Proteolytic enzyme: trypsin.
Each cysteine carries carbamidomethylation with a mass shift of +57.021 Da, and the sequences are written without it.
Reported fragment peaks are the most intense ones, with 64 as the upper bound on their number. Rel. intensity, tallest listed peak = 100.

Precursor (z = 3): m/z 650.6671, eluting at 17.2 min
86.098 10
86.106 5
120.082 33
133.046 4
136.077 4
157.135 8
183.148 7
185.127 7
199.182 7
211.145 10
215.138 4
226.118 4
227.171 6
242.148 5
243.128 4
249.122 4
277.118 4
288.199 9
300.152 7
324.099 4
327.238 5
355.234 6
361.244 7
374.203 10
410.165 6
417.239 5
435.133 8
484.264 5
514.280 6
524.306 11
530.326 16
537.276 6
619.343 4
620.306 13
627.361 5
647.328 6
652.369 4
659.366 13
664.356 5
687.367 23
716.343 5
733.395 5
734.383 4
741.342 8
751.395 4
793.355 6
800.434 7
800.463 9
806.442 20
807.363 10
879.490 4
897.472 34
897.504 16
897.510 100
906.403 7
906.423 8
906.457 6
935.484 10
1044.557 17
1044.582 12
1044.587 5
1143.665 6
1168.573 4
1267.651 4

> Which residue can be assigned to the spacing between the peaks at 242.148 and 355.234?
Observed difference: 113.086. Matching residue: leucine or isoleucine (L/I). Residue mass: 113.084.

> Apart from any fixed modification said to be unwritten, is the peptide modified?
No, none.

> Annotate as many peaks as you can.
361.244 [y3] | 524.306 [y4] | 687.367 [y5] | 800.463 [y6] | 897.510 [y7] | 1044.582 [y8] | 1143.665 [y9] | 185.127 [b2] | 242.148 [b3] | 355.234 [b4] | 647.328 [b6] | 807.363 [b7] | 906.423 [b8] | 879.490 [y7-H2O] | 514.280 [y8-NH3(2+)] | 157.135 [a2] | 327.238 [a4] | 619.343 [a6] | 183.148 [PL-CO internal] | 211.145 [PL internal] | 215.138 [TI internal] | 300.152 [GIE internal] | 324.099 [YC internal] | 374.203 [PLY internal] | 751.395 [PLYYTI internal] | 86.098 [L/I immonium] | 120.082 [F immonium] | 136.077 [Y immonium]

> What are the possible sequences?
ALGIEYCVFPLYYTIK
Reliability: 0.99

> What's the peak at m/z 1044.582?
The signal at m/z 1044.582 is annotated y8: the last 8 residues (FPLYYTIK), charge 1+.